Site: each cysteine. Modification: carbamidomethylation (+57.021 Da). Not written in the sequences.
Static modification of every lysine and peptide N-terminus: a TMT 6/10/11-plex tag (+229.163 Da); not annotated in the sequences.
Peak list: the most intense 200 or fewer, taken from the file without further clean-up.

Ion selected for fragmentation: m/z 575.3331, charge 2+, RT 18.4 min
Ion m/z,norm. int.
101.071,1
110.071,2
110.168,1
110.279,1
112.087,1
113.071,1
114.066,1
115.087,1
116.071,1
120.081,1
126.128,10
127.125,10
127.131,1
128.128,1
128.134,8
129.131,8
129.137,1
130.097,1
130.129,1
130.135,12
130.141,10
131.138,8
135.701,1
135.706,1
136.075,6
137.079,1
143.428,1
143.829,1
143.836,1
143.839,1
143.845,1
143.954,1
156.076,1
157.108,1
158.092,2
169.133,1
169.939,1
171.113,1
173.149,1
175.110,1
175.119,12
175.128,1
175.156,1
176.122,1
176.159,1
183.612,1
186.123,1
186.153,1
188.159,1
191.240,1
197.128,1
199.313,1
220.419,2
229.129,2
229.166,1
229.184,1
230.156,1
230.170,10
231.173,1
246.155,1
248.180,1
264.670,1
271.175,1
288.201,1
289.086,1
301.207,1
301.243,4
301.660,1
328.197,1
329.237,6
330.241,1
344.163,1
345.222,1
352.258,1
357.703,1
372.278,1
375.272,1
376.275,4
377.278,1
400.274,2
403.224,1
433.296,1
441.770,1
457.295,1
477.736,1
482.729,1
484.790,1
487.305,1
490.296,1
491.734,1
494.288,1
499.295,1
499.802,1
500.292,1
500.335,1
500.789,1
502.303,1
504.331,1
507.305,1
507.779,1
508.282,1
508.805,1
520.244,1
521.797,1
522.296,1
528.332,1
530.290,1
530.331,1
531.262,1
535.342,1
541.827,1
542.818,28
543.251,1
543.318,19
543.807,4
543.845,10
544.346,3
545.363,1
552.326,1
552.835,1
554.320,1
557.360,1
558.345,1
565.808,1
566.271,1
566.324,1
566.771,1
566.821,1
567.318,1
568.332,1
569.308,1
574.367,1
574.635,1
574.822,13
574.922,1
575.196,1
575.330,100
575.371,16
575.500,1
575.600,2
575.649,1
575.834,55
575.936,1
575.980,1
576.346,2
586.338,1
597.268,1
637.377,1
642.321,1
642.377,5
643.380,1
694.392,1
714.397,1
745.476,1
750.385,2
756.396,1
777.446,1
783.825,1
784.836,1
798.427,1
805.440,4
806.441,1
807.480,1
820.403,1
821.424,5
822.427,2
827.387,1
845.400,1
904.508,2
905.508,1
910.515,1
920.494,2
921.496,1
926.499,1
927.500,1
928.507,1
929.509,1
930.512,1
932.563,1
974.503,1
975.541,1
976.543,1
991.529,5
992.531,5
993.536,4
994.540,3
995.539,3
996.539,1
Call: VAGANYVAR, very high
Chemical formula: C48[13C]4H85N14[15N]O14; Share of listed intensity explained: 51%; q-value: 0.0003; Neutral mass: 1148.652 Da; Order not shown by the fragments: none
Fragment matches:
mz,ion
112.087,imm(R-NH3)
126.128,reporter
127.125,reporter
127.131,reporter
128.128,reporter
128.134,reporter
129.131,reporter
129.137,reporter
130.129,reporter
130.135,reporter
130.141,reporter
131.138,reporter
136.075,imm(Y)
137.079,imm(Y) isotope
157.108,y1-H2O
158.092,y1-NH3
175.119,y1
176.122,y1 isotope
229.129,y2-NH3
230.170,whole tag
231.173,whole tag isotope
246.155,y2
301.243,a1
328.197,y3-NH3
329.237,b1
330.241,b1 isotope
345.222,y3
372.278,a2
400.274,b2
457.295,b3
500.335,a4
508.282,y4
528.332,b4
566.324,prec-H2O++
566.821,prec-NH3++
567.318,prec-NH3++ isotope
575.330,prec++
642.377,b5
643.380,b5 isotope
750.385,y7
777.446,a6
805.440,b6
806.441,b6 isotope
821.424,y8
822.427,y8 isotope
904.508,b7
905.508,b7 isotope
975.541,b8
976.543,b8 isotope

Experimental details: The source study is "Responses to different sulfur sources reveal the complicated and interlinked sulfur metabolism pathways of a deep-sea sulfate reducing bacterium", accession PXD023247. Species sampled: Oceanidesulfovibrio marinus. The sample: run type: fraction series; strain: CS1; material: cells. Digestion of the proteins employed trypsin. Which instrument and fragmentation? Q Exactive Plus and HCD.